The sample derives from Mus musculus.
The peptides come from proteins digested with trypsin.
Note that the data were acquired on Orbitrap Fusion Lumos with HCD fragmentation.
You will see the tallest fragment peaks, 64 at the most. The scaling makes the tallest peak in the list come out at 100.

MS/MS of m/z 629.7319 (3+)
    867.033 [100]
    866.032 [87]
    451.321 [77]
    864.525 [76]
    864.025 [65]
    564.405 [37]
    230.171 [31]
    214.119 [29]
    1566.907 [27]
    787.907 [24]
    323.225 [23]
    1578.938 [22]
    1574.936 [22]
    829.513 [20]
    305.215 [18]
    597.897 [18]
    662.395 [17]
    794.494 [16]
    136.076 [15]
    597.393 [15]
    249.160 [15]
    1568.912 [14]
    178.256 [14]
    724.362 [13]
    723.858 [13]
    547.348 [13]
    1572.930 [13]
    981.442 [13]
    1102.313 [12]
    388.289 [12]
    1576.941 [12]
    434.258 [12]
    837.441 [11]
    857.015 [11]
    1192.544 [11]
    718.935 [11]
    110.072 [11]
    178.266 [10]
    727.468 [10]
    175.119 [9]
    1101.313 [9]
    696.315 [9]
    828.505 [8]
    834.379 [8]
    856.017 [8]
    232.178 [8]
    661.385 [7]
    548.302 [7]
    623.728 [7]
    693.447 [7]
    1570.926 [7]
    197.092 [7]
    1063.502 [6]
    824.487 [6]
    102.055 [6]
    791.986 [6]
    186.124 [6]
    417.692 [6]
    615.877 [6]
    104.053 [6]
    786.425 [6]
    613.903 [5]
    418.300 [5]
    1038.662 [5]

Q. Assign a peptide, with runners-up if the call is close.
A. [+304.2071]-ENLK[+304.2071]TELK[+304.2071]
P(correct): 99%

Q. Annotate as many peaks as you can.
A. 451.32 [y1] | 564.41 [y2] | 305.22 [intact tag] | 662.40 [b6++] | 794.49 [y4] | 547.35 [b4++] | 434.26 [b1] | 718.94 [b7++] | 727.47 [y7++] | 661.39 [b3] | 548.30 [b2] | 623.73 [p-H2O+++] | 693.45 [y3] | 102.06 [immonium E] | 613.90 [y5++]

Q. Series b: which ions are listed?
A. b1, b2, b3, b4, b6 and b7.

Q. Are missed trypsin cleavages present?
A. Number missed: 1, directly after K4.